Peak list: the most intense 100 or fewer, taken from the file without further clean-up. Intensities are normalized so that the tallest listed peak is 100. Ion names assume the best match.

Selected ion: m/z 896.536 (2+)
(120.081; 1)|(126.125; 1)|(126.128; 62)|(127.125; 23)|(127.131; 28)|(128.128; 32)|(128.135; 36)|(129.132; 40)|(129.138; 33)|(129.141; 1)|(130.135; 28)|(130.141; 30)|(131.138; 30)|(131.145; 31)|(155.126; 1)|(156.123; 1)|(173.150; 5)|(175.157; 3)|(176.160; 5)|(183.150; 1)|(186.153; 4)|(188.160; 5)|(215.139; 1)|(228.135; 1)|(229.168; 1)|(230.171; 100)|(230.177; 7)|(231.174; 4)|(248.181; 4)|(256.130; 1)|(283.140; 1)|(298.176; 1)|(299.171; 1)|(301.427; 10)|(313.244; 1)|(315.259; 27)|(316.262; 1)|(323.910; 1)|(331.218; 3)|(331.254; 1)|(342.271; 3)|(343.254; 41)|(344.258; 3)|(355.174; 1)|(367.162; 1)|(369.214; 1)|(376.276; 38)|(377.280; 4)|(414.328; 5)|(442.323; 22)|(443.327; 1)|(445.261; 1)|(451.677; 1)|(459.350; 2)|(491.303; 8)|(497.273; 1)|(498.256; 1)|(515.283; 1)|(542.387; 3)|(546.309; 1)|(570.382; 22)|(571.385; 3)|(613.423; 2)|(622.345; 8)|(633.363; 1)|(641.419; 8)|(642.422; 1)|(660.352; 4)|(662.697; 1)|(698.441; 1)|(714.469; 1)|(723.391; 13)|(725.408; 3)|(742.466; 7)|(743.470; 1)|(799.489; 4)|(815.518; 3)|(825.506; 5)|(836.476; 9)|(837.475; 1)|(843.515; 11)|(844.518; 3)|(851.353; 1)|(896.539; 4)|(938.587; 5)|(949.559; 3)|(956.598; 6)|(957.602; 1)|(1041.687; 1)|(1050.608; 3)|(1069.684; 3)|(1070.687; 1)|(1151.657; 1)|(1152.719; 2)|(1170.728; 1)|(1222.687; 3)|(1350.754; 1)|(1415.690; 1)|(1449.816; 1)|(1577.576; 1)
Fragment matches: whole tag = 230.171 | tag reporter = 126.128 | b1 = 343.254 | tag reporter = 129.132 | y1 = 376.276 | tag reporter = 128.135 | tag reporter = 129.138 | tag reporter = 128.128 | tag reporter = 131.145 | tag reporter = 130.141 | tag reporter = 131.138 | tag reporter = 127.131 | tag reporter = 130.135 | a1 = 315.259 | tag reporter = 127.125 | b2 = 442.323 | b3 = 570.382 | y4 = 723.391 | b6 = 843.515 | y5 = 836.476 | y2 = 491.303 | b4 = 641.419 | y3 = 622.345 | b5 = 742.466 | b7 = 956.598 | b6-H2O = 825.506 | a2 = 414.328 | b7-H2O = 938.587 | whole tag M+1 = 231.174 | y1 M+1 = 377.280 | prec²⁺ = 896.539 | a3 = 542.387 | y6 = 949.559 | b3 M+1 = 571.385 | y7 = 1050.608 | b1 M+1 = 344.258 | a6 = 815.518 | y11²⁺ = 725.408 | b8 = 1069.684 | y9 = 1222.687 | b6 M+1 = 844.518 | b9-H2O = 1152.719 | a4 = 613.423 | y8 = 1151.657 | int VQ = 228.135 | tag reporter = 126.125 | int TL = 215.139 | y11 = 1449.816 | b7 M+1 = 957.602 | b4 M+1 = 642.422 | y10 = 1350.754 | b8 M+1 = 1070.687 | y5 M+1 = 837.475 | b2 M+1 = 443.327 | a8 = 1041.687 | b5 M+1 = 743.470 | tag reporter = 129.141 | a1 M+1 = 316.262 | a5 = 714.469 | b9 = 1170.728 | int VQA = 299.171
Leading candidate: [TMT6plex]-IVQATTLLTMDK[TMT6plex] (99%)
PTMs: a TMT 6/10/11-plex tag on the N-terminus and a TMT 6/10/11-plex tag on K12 | Chemical formula: C74[13C]8H144N16[15N]2O23S | Calculated mass: 1791.0582 Da | Cleavages seen: 11 of 11 | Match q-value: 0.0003 | Protein: Afadin (Afdn, Q9QZQ1) | Location: 846-857 | Organism: Mus musculus | Precursor neutral mass: 1791.057 Da | Order not shown by the fragments: none

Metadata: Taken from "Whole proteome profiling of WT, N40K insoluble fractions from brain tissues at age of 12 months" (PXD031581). Sample organism: Mus musculus. The sample: run type: fraction series; material: hippocampus; time: 12 months of age; extract: RIPA-insoluble fraction (8 M urea, 2% SDS); tmt mix: wild type and N40K transgenic; fraction: 34. Proteins were digested with trypsin. Instrument used: Q Exactive HF. Fragmentation used: HCD.